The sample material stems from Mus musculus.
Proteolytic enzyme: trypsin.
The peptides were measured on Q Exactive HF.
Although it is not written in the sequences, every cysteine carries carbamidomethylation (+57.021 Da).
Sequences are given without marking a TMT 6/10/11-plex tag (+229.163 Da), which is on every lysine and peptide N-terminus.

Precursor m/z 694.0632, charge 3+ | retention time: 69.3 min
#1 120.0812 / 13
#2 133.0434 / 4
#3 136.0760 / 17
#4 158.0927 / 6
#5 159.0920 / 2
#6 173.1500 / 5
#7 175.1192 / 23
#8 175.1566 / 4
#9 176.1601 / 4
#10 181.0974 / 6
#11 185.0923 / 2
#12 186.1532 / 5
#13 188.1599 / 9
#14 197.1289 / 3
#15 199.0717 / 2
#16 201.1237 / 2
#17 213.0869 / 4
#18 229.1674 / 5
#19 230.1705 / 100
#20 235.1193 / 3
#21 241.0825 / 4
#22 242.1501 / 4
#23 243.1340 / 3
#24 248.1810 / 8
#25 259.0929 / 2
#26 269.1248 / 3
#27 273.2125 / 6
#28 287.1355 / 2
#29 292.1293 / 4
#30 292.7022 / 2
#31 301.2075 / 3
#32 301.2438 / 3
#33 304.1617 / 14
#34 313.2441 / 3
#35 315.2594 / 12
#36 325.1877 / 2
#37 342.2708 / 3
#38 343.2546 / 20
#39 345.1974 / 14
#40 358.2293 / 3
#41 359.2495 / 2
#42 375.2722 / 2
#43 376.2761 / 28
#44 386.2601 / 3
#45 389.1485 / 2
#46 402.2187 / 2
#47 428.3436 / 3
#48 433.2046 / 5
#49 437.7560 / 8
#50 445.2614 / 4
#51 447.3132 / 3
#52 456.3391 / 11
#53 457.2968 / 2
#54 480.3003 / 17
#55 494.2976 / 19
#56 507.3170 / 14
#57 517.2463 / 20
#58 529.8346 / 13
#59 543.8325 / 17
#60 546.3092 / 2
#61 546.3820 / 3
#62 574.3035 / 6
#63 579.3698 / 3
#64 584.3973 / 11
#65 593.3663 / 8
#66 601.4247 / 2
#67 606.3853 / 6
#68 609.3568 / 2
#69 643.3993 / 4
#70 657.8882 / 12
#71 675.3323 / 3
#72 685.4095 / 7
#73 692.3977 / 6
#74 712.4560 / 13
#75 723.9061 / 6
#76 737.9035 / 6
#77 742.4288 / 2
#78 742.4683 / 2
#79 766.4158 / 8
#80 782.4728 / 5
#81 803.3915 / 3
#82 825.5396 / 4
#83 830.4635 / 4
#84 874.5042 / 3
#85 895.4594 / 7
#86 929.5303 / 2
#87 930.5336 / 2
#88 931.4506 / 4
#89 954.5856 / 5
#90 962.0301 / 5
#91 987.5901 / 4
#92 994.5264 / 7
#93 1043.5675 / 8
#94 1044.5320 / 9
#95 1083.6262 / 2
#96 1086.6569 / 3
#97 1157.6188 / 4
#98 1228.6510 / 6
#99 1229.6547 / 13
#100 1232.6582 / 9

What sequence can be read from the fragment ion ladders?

Precursor neutral mass is 2079.168 Da (m/z 694.0632, charge state 3+).

y ions: C-terminus first, starting mass water plus a proton (19.018):
y1 376.2761: +357.2583 = K(+229.16)
y2 507.3170: +131.0409 = M
y3 606.3853: +99.0683 = V
y4 766.4158: +160.0305 = C(+57.02)
y5 895.4594: +129.0436 = E
y6 994.5264: +99.0670 = V
Remaining mass between the last y ion and MH+: 1085.65 = an unresolved gap

b series, N-terminal end first, starting from the mass of a proton (1.007):
b1 345.1974: +344.1901 = D with the terminal +229.16
b2 402.2187: +57.0213 = G
b3 517.2463: +115.0276 = D
b4 874.5042: +357.2579 = K(+229.16)
b5 987.5901: +113.0859 = L/I
b6 1086.6569: +99.0668 = V

Matched peptide: DGDKLVVECVMK. Calculated mass: 2079.168 Da. These steps cannot tell L from I.

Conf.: 99%
Interpreted peaks: 133.0434: imm. C(cam) | 230.1705: intact tag | 345.1974: b1 | 359.2495: y1-NH3 | 376.2761: y1 | 389.1485: int(VEC) | 402.2187: b2 | 437.7560: b4^2 | 494.2976: b5^2 | 507.3170: y2 | 517.2463: b3 | 543.8325: b6^2 | 593.3663: b7^2 | 606.3853: y3 | 643.3993: int(GDKL) | 657.8882: b8^2 | 737.9035: b9^2 | 766.4158: y4 | 782.4728: y9^2 | 874.5042: b4 | 895.4594: y5 | 987.5901: b5 | 994.5264: y6 | 1086.6569: b6